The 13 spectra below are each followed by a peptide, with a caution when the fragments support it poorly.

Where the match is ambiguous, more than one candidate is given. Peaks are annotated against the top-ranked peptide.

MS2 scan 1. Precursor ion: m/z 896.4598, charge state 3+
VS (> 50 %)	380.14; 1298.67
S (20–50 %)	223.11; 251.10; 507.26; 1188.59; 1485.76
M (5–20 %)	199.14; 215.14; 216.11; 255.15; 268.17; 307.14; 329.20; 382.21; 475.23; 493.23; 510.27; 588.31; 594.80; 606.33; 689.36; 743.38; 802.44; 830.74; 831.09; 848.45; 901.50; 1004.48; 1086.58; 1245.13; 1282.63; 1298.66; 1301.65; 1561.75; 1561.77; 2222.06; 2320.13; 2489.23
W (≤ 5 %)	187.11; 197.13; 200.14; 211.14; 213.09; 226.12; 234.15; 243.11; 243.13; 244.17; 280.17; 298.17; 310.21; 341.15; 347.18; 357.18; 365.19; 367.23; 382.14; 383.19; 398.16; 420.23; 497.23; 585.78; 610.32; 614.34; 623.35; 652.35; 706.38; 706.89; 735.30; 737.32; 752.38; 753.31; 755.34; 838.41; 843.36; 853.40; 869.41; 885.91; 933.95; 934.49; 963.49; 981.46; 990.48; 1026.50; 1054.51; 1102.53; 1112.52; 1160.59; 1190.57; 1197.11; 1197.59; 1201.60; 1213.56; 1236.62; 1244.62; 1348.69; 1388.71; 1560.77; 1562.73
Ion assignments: 307.14 -> y2 +C[Carbamidomethyl]K | 420.23 -> y3 +L | 507.26 -> y4 +S | 606.33 -> y5 +V | 848.45 -> y7 +EI | 963.49 -> y8 +D | 1188.59 -> y10 +PQ | 594.80 -> y10^2+ | 1388.71 -> y12 +SL | 1485.76 -> y13 +P | 743.38 -> y13^2+ | 869.41 -> y15^2+ +N[Deamidated]H | 933.95 -> y16^2+ +E | 990.48 -> y17^2+ +I | 1054.51 -> y18^2+ +Q | 2222.06 -> y19 +N | 2489.23 -> y22 +PAV | 1245.13 -> y22^2+ | 199.14 -> b2 +VV | 367.23 -> b4 +PA | 588.31 -> y5-H2O | 585.78 -> y10-H2O^2+ | 1102.53 -> y19-H2O^2+ | 1236.62 -> y22-NH3^2+ | 1282.63 -> b12-NH3 | 268.17 -> int. VPA | 280.17 -> int. PSL-H2O | 298.17 -> int. PSL | 341.15 -> int. PQD | 382.14 -> int. EN[Deamidated]H | 382.21 -> int. PAVN | 510.27 -> int. PAVNQ | 623.35 -> int. PAVNQI
Hits: {"VVPAVNQIEN[Deamidated]HPSLPQDEIVSLC[Carbamidomethyl]K": 0.95}
Error: -2.2 ppm
Matched intensity: 34%
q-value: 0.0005
Species: Verticillium dahliae
Neutral mass: 2686.358 Da

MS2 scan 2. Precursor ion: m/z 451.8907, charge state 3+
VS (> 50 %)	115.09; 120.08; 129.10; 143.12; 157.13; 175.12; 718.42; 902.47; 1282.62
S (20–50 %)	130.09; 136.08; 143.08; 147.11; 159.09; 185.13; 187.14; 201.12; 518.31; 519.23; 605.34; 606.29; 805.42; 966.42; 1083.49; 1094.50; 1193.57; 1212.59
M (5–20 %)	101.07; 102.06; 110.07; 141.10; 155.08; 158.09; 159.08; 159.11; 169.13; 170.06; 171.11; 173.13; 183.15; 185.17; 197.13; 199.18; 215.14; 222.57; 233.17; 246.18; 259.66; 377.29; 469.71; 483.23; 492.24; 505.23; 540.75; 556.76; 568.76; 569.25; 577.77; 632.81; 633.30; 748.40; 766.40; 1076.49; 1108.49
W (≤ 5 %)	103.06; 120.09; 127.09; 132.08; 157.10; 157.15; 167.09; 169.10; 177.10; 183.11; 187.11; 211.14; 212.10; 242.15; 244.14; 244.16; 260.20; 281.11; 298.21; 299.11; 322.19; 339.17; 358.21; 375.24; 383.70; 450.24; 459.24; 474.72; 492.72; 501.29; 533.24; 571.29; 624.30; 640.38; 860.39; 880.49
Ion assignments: 147.11 -> y1 +K | 246.18 -> y2 +V | 492.24 -> y8^2+ | 556.76 -> y9^2+ +E | 606.29 -> y10^2+ +V | 1282.62 -> y11 +A | 143.08 -> b2 +AA | 242.15 -> b3 +V | 1108.49 -> b10 | 129.10 -> y1-H2O | 130.09 -> y1-NH3 | 483.23 -> y8-H2O^2+ | 1094.50 -> y9-H2O | 1193.57 -> y10-H2O | 632.81 -> y11-H2O^2+ | 633.30 -> y11-NH3^2+ | 115.09 -> a2 | 101.07 -> imm. Q | 102.06 -> imm. E
Hits: {"AAVESELLQEVK with a calcium ion in place of two protons (+37.947 Da) (unlocalised)": 0.90}
Neutral mass: 1352.650 Da

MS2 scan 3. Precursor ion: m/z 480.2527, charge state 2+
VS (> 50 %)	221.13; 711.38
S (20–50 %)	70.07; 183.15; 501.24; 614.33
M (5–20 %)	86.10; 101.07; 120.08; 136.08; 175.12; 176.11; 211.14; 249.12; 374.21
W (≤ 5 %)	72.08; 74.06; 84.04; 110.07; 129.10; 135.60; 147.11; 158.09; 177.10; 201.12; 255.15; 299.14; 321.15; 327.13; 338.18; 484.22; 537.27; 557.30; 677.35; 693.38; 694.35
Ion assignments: 175.12 -> y1 +R | 338.18 -> y2 +Y | 501.24 -> y3 +Y | 614.33 -> y4 +L | 711.38 -> y5 +P | 249.12 -> b2 +TF | 158.09 -> y1-NH3 | 321.15 -> y2-NH3 | 484.22 -> y3-NH3 | 694.35 -> y5-NH3 | 74.06 -> a1 | 221.13 -> a2 | 183.15 -> int. PL-CO | 211.14 -> int. PL | 299.14 -> int. YY-CO | 327.13 -> int. YY | 374.21 -> int. PLY | 70.07 -> imm. P | 86.10 -> imm. L/I | 120.08 -> imm. F | 136.08 -> imm. Y
Hits: {"TFPLYYR": 0.99}
Error: -0.4 ppm
Matched intensity: 92%
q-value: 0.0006
Neutral mass: 958.491 Da
Termini: one end was not made by the enzyme

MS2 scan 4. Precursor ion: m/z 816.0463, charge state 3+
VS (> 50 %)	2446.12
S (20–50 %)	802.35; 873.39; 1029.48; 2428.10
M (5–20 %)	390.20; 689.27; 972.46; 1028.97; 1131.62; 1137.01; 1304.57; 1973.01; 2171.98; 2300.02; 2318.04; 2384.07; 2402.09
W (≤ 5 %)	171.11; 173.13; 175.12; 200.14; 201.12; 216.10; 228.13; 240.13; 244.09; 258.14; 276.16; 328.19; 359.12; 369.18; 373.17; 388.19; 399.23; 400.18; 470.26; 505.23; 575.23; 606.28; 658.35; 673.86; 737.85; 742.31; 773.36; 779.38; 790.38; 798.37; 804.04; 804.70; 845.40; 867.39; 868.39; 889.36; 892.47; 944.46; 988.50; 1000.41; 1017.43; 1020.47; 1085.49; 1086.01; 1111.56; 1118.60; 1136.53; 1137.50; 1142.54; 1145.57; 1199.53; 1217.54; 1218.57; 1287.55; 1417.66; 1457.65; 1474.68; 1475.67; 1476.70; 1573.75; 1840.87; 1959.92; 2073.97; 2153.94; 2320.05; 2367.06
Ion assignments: -
Hits: unknown
Neutral mass: 2445.117 Da

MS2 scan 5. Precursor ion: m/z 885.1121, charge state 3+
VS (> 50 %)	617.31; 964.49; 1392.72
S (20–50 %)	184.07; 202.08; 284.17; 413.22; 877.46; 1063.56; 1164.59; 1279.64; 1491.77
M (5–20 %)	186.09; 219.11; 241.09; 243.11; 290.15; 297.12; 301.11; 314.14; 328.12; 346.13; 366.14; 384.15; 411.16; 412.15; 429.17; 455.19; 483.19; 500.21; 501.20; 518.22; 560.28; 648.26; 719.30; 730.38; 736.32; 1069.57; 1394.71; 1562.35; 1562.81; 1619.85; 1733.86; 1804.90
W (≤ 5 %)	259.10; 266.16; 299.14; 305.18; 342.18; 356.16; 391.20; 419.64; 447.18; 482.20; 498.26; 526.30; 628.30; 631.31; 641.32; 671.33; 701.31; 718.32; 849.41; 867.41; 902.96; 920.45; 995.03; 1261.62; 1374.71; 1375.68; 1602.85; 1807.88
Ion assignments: 284.17 -> y2 +HK | 413.22 -> y3 +E | 560.28 -> y4 +F | 617.31 -> y5 +G | 730.38 -> y6 +I | 877.46 -> y7 +F | 964.49 -> y8 +S | 1063.56 -> y9 +V | 1164.59 -> y10 +T | 1279.64 -> y11 +D | 1392.72 -> y12 +L | 1491.77 -> y13 +V | 1619.85 -> y14 +Q | 1733.86 -> y15 +N | 1804.90 -> y16 +A | 902.96 -> y16^2+ | 995.03 -> y18^2+ +AI | 202.08 -> b2 +[Carbamidomethyl]-GS | 259.10 -> b3 +G | 346.13 -> b4 +S | 447.18 -> b5 +T | 518.22 -> b6 +A | 736.32 -> b8 +FA | 849.41 -> b9 +I | 920.45 -> b10 +A | 1261.62 -> b13 +NQV | 1374.71 -> b14 +L | 266.16 -> y2-H2O | 631.31 -> y11-H2O^2+ | 1375.68 -> y12-NH3 | 184.07 -> b2-H2O | 241.09 -> b3-H2O | 328.12 -> b4-H2O | 429.17 -> b5-H2O | 500.21 -> b6-H2O | 718.32 -> b8-H2O | 186.09 -> int. AN | 219.11 -> int. AF | 243.11 -> int. NQ | 290.15 -> int. AFA | 314.14 -> int. ANQ | 342.18 -> int. NQV | 391.20 -> int. TAFA
Hits: {"[Carbamidomethyl]-GSGSTAFAIANQVLDTVSFIGFEHK": 0.70}
Neutral mass: 2652.314 Da

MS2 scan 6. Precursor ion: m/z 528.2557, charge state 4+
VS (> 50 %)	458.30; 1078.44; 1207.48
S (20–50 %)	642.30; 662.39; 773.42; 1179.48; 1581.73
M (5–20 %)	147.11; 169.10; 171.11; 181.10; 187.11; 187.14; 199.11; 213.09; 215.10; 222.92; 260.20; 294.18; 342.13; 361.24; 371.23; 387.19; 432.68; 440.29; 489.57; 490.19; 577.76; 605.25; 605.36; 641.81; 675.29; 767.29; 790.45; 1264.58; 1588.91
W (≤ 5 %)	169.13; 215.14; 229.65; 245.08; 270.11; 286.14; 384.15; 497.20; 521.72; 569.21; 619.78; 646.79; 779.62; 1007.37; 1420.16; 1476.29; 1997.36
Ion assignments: 147.11 -> y1 +K | 260.20 -> y2 +I | 361.24 -> y3 +T | 458.30 -> y4 +P | 229.65 -> y4^2+ | 605.36 -> y5 +F | 662.39 -> y6 +G | 790.45 -> y7 +Q | 215.10 -> b2 +VD | 286.14 -> b3 +A | 387.19 -> b4 +T | 767.29 -> b7 +LND[Cation:Ca] | 1078.44 -> b10 +VPD | 1207.48 -> b11 +E | 440.29 -> y4-H2O | 294.18 -> y5-H2O^2+ | 773.42 -> y7-NH3 | 187.11 -> a2 | 1179.48 -> a11 | 171.11 -> int. PT-CO | 181.10 -> int. PT-H2O | 187.14 -> int. TL-CO | 199.11 -> int. PT | 213.09 -> int. PD | 215.14 -> int. TL | 245.08 -> int. DE | 342.13 -> int. PDE
Hits: {"VDATLNDVPDEIQGFPTIK and a calcium ion in place of two protons (+37.947 Da), position not fixed by the fragments": 0.90}
Neutral mass: 2108.994 Da

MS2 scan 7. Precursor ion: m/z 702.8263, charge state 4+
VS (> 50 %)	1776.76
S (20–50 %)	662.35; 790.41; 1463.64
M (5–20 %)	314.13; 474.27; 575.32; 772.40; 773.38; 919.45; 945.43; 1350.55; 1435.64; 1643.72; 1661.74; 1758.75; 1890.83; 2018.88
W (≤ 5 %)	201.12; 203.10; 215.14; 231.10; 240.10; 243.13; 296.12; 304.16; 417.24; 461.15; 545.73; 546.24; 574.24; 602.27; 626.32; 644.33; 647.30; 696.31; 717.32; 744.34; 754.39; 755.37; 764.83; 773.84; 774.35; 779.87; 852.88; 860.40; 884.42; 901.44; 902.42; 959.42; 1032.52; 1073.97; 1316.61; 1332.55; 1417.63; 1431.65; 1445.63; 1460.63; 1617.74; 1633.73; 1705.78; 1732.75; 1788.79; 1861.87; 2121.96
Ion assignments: -
Hits: no reliable match
Neutral mass: 2807.276 Da

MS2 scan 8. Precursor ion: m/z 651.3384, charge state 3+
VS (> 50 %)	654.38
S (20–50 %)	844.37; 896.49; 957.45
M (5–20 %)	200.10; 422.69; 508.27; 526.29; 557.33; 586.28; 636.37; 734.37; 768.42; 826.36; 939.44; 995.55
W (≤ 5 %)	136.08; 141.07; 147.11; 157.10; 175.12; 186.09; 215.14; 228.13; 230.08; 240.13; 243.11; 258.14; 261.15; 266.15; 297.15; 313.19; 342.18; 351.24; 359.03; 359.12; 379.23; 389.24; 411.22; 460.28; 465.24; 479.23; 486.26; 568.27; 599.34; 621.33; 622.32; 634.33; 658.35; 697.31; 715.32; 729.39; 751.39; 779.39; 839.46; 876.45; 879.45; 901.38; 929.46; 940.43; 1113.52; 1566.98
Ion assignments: 147.11 -> y1 +K | 389.24 -> y3 +LE | 460.28 -> y4 +A | 557.33 -> y5 +P | 654.38 -> y6 +P | 768.42 -> y7 +N | 839.46 -> y8 +A | 896.49 -> y9 +G | 995.55 -> y10 +V | 230.08 -> b2 +[Carbamidomethyl]-DG | 359.12 -> b3 +E | 586.28 -> b5 +KV | 715.32 -> b6 +E | 844.37 -> b7 +E | 422.69 -> b7^2+ | 957.45 -> b8 +I | 479.23 -> b8^2+ | 1113.52 -> b10 +VG | 258.14 -> y2-H2O | 636.37 -> y6-H2O | 751.39 -> y7-NH3 | 879.45 -> y9-NH3 | 568.27 -> b5-H2O | 697.31 -> b6-H2O | 826.36 -> b7-H2O | 939.44 -> b8-H2O | 940.43 -> b8-NH3 | 929.46 -> a8 | 157.10 -> int. VG | 186.09 -> int. AN | 228.13 -> int. VGA | 243.11 -> int. GAN | 266.15 -> int. PPA | 342.18 -> int. VGAN | 379.23 -> int. PPAL | 411.22 -> int. PALE | 486.26 -> int. EKVE | 508.27 -> int. PPALE
Hits: {"[Carbamidomethyl]-DGEKVEEIVGANPPALEK": 0.70}
Neutral mass: 1950.993 Da

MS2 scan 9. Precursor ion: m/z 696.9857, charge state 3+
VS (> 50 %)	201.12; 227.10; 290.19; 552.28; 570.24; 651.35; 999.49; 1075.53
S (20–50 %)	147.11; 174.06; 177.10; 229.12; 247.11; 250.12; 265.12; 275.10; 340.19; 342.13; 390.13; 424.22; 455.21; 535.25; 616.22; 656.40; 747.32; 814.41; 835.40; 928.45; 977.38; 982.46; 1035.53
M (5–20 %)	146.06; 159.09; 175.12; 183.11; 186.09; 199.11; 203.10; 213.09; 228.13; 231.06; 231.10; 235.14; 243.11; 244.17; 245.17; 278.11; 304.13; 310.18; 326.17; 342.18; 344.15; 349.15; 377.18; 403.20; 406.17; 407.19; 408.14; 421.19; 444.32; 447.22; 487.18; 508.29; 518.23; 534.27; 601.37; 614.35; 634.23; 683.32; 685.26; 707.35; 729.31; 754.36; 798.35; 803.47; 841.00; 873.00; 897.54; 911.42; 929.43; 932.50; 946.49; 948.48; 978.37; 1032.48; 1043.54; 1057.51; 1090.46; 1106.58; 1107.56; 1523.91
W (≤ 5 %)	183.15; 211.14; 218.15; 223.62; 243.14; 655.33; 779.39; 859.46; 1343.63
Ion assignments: 147.11 -> y1 +K | 310.18 -> y2 +Y | 424.22 -> y3 +N | 552.28 -> y4 +Q | 651.35 -> y5 +V | 326.17 -> y5^2+ | 814.41 -> y6 +Y | 928.45 -> y7 +N | 999.49 -> y8 +A | 408.14 -> b3 +EYD | 634.23 -> b5 +PE | 747.32 -> b6 +I | 977.38 -> b8 +N[Deamidated]D | 1090.46 -> b9 +I | 407.19 -> y3-NH3 | 534.27 -> y4-H2O | 535.25 -> y4-NH3 | 911.42 -> y7-NH3 | 982.46 -> y8-NH3 | 275.10 -> b2-H2O | 390.13 -> b3-H2O | 487.18 -> b4-H2O | 616.22 -> b5-H2O | 729.31 -> b6-H2O | 265.12 -> a2 | 340.19 -> int. PEI | 342.13 -> int. DPE | 342.18 -> int. VQN | 344.15 -> int. IN[Deamidated]D | 349.15 -> int. ANY | 377.18 -> int. NYV | 406.17 -> int. QNY | 455.21 -> int. DPEI | 570.24 -> int. PEIN[Deamidated]D
Hits: {"EYDPEIN[Deamidated]DIANYVQNYK": 0.95}
Error: +1.4 ppm
Matched intensity: 48%
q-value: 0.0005
Species: Verticillium dahliae
Neutral mass: 2087.935 Da

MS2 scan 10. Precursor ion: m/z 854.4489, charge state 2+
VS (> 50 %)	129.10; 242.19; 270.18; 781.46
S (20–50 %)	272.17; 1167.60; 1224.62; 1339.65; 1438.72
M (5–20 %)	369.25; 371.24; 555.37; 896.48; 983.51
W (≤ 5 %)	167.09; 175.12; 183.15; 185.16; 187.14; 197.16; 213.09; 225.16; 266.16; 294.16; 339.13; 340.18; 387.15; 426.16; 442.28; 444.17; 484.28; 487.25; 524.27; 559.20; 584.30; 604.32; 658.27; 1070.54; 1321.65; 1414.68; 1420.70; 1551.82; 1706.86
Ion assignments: 175.12 -> y1 +R | 272.17 -> y2 +P | 371.24 -> y3 +V | 442.28 -> y4 +A | 555.37 -> y5 +L | 781.46 -> y7 +PE | 896.48 -> y8 +D | 983.51 -> y9 +S | 1070.54 -> y10 +S | 1167.60 -> y11 +P | 584.30 -> y11^2+ | 1224.62 -> y12 +G | 1339.65 -> y13 +D | 1438.72 -> y14 +V | 270.18 -> b2 +[Carbamidomethyl]-VL | 369.25 -> b3 +V | 484.28 -> b4 +D | 1321.65 -> y13-H2O | 1420.70 -> y14-H2O | 129.10 -> a1 | 242.19 -> a2 | 213.09 -> int. DP | 340.18 -> int. PEL | 387.15 -> int. PSSD
Hits: {"[Carbamidomethyl]-VLVDGPSSDPELAVPR": 0.45}
Neutral mass: 1706.883 Da

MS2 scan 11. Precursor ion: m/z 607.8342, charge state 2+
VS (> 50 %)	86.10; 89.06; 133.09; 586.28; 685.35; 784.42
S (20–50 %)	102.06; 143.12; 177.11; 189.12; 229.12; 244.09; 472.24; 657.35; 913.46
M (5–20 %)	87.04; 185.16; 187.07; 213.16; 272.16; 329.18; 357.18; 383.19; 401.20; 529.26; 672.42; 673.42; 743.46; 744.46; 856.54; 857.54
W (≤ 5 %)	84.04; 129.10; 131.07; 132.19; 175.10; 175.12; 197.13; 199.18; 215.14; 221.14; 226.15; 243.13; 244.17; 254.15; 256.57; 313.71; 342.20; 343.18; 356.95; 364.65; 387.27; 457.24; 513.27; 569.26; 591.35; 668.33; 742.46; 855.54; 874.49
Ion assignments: 189.12 -> y2 +VA | 272.16 -> b2 +[Carbamidomethyl]-IT | 401.20 -> b3 +E | 472.24 -> b4 +A | 529.26 -> b5 +G | 586.28 -> b6 +G | 685.35 -> b7 +V | 784.42 -> b8 +V | 913.46 -> b9 +E | 254.15 -> b2-H2O | 383.19 -> b3-H2O | 143.12 -> a1 | 244.17 -> a2 | 657.35 -> a7 | 185.16 -> int. LV-CO | 213.16 -> int. LV | 215.14 -> int. EL-CO | 229.12 -> int. VE | 243.13 -> int. EL | 84.04 -> imm. E-H2O | 86.10 -> imm. L/I | 102.06 -> imm. E
Hits: {"[Carbamidomethyl]-ITEAGGVVELVA": 0.75}
Neutral mass: 1213.654 Da

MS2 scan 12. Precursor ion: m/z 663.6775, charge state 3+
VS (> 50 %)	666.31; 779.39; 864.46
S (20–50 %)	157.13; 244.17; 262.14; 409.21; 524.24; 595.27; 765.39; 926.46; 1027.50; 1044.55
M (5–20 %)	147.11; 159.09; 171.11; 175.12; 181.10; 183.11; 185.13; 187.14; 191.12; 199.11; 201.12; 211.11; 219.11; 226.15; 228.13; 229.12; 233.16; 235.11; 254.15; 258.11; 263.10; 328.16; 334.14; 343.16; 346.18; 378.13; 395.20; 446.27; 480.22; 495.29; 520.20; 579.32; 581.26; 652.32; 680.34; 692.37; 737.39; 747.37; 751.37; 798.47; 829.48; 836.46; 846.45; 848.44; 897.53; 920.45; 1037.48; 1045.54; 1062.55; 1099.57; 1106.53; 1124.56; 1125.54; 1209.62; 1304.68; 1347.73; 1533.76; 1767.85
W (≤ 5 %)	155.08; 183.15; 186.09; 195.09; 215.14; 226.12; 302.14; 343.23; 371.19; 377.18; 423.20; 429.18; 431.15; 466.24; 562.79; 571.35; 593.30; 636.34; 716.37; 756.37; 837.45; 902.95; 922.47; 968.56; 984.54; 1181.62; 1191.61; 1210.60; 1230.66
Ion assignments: 147.11 -> y1 +K | 262.14 -> y2 +D | 409.21 -> y3 +F | 524.24 -> y4 +D | 595.27 -> y5 +A | 666.31 -> y6 +A | 779.39 -> y7 +L | 926.46 -> y8 +F | 1027.50 -> y9 +T | 1124.56 -> y10 +P | 562.79 -> y10^2+ | 185.13 -> b2 +LA | 579.32 -> b6 | 765.39 -> b8 +GE | 864.46 -> b9 +V | 1062.55 -> b11 +PT | 1209.62 -> b12 +F | 254.15 -> b3-H2O | 747.37 -> b8-H2O | 846.45 -> b9-H2O | 1044.55 -> b11-H2O | 1191.61 -> b12-H2O | 157.13 -> a2 | 244.17 -> a3 | 836.46 -> a9 | 171.11 -> int. LG | 181.10 -> int. PT-H2O | 183.11 -> int. SL-H2O | 195.09 -> int. GH | 199.11 -> int. PT | 201.12 -> int. SL | 211.11 -> int. EV-H2O | 229.12 -> int. EV | 235.11 -> int. DF-CO | 258.11 -> int. AAD | 263.10 -> int. DF | 328.16 -> int. PTF-H2O | 334.14 -> int. ADF | 346.18 -> int. PTF | 371.19 -> int. LAAD | 378.13 -> int. DFD | 395.20 -> int. SLGH | 423.20 -> int. HGEV
Hits: {"LASLGHGEVPTFLAADFDK at M+1": 0.99}
Matched intensity: 68%
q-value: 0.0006
Neutral mass: 1988.011 Da (M+1 peak)

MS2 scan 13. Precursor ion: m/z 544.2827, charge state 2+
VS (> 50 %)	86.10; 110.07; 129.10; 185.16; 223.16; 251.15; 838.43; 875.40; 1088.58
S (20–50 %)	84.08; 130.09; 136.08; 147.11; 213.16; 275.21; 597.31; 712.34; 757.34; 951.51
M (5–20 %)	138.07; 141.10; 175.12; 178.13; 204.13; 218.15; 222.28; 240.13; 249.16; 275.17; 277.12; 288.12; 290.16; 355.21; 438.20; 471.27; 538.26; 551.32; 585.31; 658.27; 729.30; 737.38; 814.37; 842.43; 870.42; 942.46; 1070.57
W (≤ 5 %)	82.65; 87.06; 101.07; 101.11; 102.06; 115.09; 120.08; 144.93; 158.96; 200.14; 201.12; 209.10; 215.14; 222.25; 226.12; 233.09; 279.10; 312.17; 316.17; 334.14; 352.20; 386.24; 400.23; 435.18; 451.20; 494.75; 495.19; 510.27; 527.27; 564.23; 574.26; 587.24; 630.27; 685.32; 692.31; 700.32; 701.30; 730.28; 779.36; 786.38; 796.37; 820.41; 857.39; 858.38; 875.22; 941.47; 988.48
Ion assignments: 147.11 -> y1 +K | 218.15 -> y2 +A | 355.21 -> y3 +H | 597.31 -> y6 +GGQ | 712.34 -> y7 +D | 875.40 -> y8 +Y | 438.20 -> y8^2+ | 988.48 -> y9 +L | 494.75 -> y9^2+ | 213.16 -> b2 +VL | 129.10 -> y1-H2O | 130.09 -> y1-NH3 | 200.14 -> y2-H2O | 201.12 -> y2-NH3 | 857.39 -> y8-H2O | 858.38 -> y8-NH3 | 185.16 -> a2 | 209.10 -> int. HA | 279.10 -> int. YD | 84.08 -> imm. K-NH3 | 86.10 -> imm. L/I | 101.07 -> imm. Q | 101.11 -> imm. K | 110.07 -> imm. H | 136.08 -> imm. Y
Hits: {"VLYDGGQHAK": 0.99}
Error: +4.6 ppm
Matched intensity: 51%
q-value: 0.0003
Neutral mass: 1086.551 Da
Termini: one end was not made by the enzyme

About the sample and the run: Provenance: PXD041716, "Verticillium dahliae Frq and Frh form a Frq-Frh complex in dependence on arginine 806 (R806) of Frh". Origin (species): Verticillium dahliae JR2. Protein digestion was performed with trypsin. The instrument used was Q Exactive HF. The software merged each recognised isotope cluster into one peak at charge 1.